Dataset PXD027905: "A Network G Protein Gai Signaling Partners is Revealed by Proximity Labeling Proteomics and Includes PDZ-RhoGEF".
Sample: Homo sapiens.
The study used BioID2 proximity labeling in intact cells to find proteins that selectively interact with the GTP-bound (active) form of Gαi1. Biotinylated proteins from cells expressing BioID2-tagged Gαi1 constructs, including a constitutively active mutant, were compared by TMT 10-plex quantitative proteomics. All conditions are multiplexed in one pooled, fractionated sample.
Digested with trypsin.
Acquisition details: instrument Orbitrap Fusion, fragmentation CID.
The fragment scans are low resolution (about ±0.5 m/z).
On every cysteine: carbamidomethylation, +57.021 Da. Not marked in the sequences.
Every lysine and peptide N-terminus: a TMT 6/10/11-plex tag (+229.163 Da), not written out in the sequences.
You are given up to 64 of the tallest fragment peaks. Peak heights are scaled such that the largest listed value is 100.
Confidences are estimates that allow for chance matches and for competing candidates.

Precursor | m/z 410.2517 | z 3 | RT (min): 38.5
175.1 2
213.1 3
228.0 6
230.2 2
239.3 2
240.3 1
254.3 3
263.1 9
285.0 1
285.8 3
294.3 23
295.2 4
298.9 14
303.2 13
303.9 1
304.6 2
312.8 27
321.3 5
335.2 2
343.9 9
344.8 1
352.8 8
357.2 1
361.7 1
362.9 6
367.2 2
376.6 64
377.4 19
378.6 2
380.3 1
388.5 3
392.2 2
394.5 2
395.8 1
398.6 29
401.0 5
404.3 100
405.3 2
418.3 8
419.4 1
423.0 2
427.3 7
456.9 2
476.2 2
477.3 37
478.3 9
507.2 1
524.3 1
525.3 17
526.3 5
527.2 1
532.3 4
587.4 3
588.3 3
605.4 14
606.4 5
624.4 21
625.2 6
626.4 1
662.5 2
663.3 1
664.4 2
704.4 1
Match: HSAVQTK
Conf.: firm
PTMs: only the fixed ones; Theoretical neutral mass: 1227.7341 Da; Intensity explained: 68%; Backbone bonds with an ion: 5 of 6
Matched peaks: parent-18^3 = 404.3; b5^2 = 376.6; y2 = 477.3; b4^2 = 312.8; b4 = 624.4; b3 = 525.3; y3 = 605.4; y3^2 = 303.2; y2 iso1 = 478.3; y4-18^2 = 343.9; b3^2 = 263.1; y4^2 = 352.8; b6-18^2 = 418.3; b6^2 = 427.3; b4 iso1 = 625.2; b3 iso1 = 526.3; y5^2 = 388.5; y3-17 = 588.3; y3-18 = 587.4; y2^2 = 239.3